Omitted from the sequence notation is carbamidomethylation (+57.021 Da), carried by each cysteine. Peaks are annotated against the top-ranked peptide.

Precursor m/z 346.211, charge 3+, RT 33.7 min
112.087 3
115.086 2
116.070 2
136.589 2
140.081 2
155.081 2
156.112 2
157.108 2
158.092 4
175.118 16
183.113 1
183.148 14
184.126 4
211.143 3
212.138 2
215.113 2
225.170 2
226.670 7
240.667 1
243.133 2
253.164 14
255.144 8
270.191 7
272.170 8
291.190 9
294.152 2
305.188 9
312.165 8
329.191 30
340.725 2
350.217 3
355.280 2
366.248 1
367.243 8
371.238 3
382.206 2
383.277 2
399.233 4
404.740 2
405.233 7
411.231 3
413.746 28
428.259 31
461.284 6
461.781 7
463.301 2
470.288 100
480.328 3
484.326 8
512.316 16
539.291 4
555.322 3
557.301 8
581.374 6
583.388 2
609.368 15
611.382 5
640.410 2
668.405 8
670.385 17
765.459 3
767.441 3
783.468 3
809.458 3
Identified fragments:
175.118 → y1 +R
272.170 → y2 +P
136.589 → y2++
329.191 → y3 +G
428.259 → y4 +V
557.301 → y5 +E
670.385 → y6 +L
413.746 → y7++ +R
470.288 → y8++ +I
211.143 → b2 +PI
367.243 → b3 +R
184.126 → b3++
480.328 → b4 +L
240.667 → b4++
609.368 → b5 +E
305.188 → b5++
765.459 → b7 +VG
157.108 → y1-H2O
158.092 → y1-NH3
255.144 → y2-NH3
312.165 → y3-NH3
411.231 → y4-NH3
539.291 → y5-H2O
809.458 → y7-NH3
404.740 → y7-H2O++
405.233 → y7-NH3++
461.284 → y8-H2O++
350.217 → b3-NH3
463.301 → b4-NH3
183.148 → a2
581.374 → a5
155.081 → int GP
243.133 → int LE
270.191 → int IR
383.277 → int IRL
399.233 → int RLE
512.316 → int IRLE
112.087 → imm R-NH3
461.781 → y8-H2O++ isotope
Peptide candidates:
* PIRLEVGPR (confidence 99%)
Modified residues: none | Formula: C46H81N15O12 | Calculated monoisotopic mass: 1035.6189 Da | Share of listed intensity explained: 81% | Protein match: Bifunctional glutamate/proline--tRNA ligase (EPRS1, P07814) | Taxon: Homo sapiens | Neutral mass: 1035.611 Da

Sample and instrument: Sample: Homo sapiens. Fragmentation technique: HCD.